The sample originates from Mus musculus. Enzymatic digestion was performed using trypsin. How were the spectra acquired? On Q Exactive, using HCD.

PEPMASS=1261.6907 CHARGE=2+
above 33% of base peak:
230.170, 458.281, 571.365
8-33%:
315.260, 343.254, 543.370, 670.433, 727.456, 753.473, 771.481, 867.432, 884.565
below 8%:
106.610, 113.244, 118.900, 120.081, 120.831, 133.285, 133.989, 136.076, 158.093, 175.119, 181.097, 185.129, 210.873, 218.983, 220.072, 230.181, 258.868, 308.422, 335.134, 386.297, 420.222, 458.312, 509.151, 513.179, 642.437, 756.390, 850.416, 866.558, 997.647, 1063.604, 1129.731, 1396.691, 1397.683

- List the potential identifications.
  [TMT6plex]-IDIVTLLEGPIFDYGNISGTR
Assignment confidence: near certain, 99%

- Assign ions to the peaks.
  m/z 120.08: imm. F
m/z 136.08: imm. Y
m/z 158.09: y1-NH3
m/z 175.12: y1
m/z 230.17: intact tag
m/z 315.26: a1
m/z 335.13: internal YGN
m/z 343.25: b1
m/z 420.22: y4
m/z 458.28: b2
m/z 543.37: a3
m/z 571.37: b3
m/z 642.44: a4
m/z 670.43: b4
m/z 753.47: b5-H2O
m/z 771.48: b5
m/z 866.56: b6-H2O
m/z 867.43: y8
m/z 884.57: b6
m/z 997.65: b7
m/z 1396.69: y13
m/z 1397.68: y13 iso1

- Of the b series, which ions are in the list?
  b1, b2, b3, b4, b5, b6 and b7.

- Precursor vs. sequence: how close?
  The expected m/z is 1261.6888, making the error +1.5 ppm.